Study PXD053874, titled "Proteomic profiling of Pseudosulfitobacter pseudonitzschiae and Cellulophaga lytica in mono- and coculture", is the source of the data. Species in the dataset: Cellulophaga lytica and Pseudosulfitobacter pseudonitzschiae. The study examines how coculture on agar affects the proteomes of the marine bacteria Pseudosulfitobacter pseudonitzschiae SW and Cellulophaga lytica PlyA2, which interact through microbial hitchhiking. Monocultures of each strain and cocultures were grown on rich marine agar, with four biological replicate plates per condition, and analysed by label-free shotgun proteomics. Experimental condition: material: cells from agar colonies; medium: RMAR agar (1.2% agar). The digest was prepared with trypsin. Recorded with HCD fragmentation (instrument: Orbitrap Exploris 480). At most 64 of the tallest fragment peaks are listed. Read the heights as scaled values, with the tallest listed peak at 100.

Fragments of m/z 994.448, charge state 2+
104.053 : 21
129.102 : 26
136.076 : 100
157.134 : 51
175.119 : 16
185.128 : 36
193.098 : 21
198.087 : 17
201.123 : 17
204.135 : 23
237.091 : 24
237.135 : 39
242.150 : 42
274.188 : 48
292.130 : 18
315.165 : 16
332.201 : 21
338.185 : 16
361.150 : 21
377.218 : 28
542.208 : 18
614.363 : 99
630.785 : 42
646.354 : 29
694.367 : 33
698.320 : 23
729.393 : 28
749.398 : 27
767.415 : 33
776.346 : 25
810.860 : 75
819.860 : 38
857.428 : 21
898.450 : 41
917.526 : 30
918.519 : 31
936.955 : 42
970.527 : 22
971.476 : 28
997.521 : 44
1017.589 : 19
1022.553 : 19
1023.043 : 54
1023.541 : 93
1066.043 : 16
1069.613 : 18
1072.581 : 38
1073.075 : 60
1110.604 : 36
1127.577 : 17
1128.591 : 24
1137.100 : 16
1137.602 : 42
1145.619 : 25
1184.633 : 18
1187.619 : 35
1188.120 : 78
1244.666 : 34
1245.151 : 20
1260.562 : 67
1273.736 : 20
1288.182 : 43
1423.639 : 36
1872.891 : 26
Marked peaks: 237.091 (y2 +MS), 694.367 (b6), 857.428 (b7 +Y), 971.476 (b8 +N), 1260.562 (b11 +SSD), 630.785 (b11^2), 1423.639 (b12 +Y), 776.346 (b13^2 +Q), 819.860 (b14^2 +S), 810.860 (b14-H2O^2), 104.053 (imm M), 136.076 (imm Y)
Rank 1: WGLTHVYNSSDYQSIMS
Conf.: almost certain
Chemical formula: C88H126N22O29S
Source protein: Glycosyl hydrolase family 32 domain protein (Celly_0406, F0RIB5)
Location: 375-391
Organism: Cellulophaga lytica
Precursor neutral mass: 1986.881 Da
Specificity: one end was not made by the enzyme